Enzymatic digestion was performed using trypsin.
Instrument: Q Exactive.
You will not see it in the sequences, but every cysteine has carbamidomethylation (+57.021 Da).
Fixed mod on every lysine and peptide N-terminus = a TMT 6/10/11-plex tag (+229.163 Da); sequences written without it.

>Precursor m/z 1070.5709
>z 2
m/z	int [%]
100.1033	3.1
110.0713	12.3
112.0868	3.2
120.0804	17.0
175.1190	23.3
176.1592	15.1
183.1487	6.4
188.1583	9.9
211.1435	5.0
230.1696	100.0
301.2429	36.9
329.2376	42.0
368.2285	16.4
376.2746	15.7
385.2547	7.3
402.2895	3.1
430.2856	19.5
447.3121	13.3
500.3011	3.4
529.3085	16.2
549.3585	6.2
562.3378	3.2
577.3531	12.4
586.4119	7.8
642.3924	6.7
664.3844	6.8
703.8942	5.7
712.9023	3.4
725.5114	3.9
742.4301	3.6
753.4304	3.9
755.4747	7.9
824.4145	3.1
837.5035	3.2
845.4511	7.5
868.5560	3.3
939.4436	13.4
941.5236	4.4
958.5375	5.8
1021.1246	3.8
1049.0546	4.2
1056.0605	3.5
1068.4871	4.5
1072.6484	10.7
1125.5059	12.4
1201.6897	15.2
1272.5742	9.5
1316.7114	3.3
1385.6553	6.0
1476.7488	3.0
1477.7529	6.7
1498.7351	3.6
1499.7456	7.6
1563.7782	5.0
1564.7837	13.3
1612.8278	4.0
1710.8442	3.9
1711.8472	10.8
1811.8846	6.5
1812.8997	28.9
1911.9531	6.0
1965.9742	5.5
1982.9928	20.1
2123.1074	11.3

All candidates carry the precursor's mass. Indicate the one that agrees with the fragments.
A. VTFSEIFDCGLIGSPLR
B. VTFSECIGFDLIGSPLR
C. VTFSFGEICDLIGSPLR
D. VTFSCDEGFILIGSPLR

Candidate D, VTFSCDEGFILIGSPLR.

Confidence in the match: 0.99
Identified fragments: [(175.1190, "y1"), (385.2547, "y3"), (529.3085, "y5"), (642.3924, "y6"), (755.4747, "y7"), (868.5560, "y8"), (1072.6484, "y10"), (1201.6897, "y11"), (1316.7114, "y12"), (1476.7488, "y13"), (1563.7782, "y14"), (1710.8442, "y15"), (1811.8846, "y16"), (329.2376, "b1"), (430.2856, "b2"), (577.3531, "b3"), (664.3844, "b4"), (824.4145, "b5"), (939.4436, "b6"), (1068.4871, "b7"), (1125.5059, "b8"), (1272.5742, "b9"), (1385.6553, "b10"), (1498.7351, "b11"), (368.2285, "y3-NH3"), (301.2429, "a1"), (402.2895, "a2"), (549.3585, "a3"), (183.1487, "int(PL-CO)"), (211.1435, "int(PL)"), (112.0868, "imm. R-NH3"), (120.0804, "imm. F"), (230.1696, "tag ion")]